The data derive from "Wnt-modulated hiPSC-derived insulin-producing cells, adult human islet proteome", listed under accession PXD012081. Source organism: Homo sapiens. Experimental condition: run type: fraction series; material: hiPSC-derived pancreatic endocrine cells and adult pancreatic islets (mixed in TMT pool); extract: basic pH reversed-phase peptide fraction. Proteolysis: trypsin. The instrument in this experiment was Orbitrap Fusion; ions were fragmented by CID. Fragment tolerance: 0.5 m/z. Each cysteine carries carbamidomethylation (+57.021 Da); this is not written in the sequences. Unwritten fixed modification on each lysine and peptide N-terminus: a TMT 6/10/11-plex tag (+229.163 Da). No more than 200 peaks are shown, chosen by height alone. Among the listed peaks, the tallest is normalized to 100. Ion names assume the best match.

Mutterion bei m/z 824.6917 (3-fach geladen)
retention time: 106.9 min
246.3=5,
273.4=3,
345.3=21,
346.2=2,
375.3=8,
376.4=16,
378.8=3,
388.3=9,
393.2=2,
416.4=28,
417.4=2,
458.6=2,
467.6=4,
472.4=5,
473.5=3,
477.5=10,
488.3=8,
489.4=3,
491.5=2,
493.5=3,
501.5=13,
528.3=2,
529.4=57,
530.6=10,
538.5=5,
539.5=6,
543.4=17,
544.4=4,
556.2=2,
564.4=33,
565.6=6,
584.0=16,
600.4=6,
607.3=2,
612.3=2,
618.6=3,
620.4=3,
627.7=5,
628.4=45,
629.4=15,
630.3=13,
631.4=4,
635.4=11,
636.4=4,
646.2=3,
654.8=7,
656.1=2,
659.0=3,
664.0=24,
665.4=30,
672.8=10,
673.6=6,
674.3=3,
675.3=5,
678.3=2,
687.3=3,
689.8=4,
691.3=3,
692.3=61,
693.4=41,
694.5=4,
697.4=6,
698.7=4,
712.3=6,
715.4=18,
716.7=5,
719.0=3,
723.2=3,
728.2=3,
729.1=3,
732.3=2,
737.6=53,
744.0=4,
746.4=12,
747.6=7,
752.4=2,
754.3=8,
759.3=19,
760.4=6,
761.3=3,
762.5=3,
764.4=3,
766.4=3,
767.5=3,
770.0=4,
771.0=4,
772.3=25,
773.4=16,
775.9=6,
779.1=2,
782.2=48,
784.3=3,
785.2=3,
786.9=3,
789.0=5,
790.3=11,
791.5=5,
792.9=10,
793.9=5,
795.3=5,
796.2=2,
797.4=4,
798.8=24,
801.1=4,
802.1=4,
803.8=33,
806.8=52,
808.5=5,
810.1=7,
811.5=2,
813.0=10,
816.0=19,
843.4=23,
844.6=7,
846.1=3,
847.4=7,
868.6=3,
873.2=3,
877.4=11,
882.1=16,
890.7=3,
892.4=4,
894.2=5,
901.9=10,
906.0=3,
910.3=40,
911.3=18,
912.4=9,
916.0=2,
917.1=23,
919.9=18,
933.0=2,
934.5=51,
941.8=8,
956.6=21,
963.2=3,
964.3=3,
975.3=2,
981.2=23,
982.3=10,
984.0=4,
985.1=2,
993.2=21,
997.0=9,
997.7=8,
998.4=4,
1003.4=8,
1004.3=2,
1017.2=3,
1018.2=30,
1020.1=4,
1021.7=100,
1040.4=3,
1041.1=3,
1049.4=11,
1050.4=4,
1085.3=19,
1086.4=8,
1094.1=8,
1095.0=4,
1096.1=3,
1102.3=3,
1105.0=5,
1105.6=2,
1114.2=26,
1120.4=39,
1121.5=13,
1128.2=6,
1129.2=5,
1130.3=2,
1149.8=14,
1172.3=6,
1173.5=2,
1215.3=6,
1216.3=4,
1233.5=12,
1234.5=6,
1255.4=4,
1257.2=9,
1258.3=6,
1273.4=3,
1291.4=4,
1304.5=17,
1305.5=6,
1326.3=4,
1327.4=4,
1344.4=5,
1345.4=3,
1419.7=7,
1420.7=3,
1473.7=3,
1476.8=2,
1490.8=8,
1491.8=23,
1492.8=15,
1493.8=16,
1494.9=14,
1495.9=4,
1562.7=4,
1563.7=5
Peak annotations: 246.3 y(2), 375.3 y(3), 488.3 y(4), 489.4 y(4) M+1, 543.4 b(3), 544.4 b(3) M+1, 564.4 y(10)++, 635.4 y(5), 636.4 y(5) M+1, 664.0 b(10)-H2O++, 672.8 b(10)++, 692.3 y(6), 737.6 b(11)-H2O++, 746.4 b(11)++, 772.3 b(5)-H2O, 782.2 b(12)++, 790.3 b(5), 847.4 b(6), 882.1 b(14)-H2O++, 910.3 y(8), 911.3 y(8) M+1, 934.5 b(7), 981.2 y(9), 982.3 y(9) M+1, 993.2 b(16)++, 1049.4 b(17)++, 1114.2 b(18)++, 1149.8 b(19)++, 1562.7 b(12)
Proposed sequence: NQASCGSCYSFASMGM(+15.99)LEAR
Probability correct: 98%
Alternatives: none
Mods: oxidation on M16
Molecular formula: C97[13C]4H159N28[15N]O35S4
Precursor error: -0.3 ppm
Matched intensity: 28%
Cleavages seen: 13 of 19
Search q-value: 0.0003
From protein: Dipeptidyl peptidase 1 (CTSC, P53634)
Protein positions: 251-270
Species: Homo sapiens
Neutral mass: 2471.053 Da
Order not fixed by the main ion series: N1-A3, S4-C5, C8-S10, S13-M14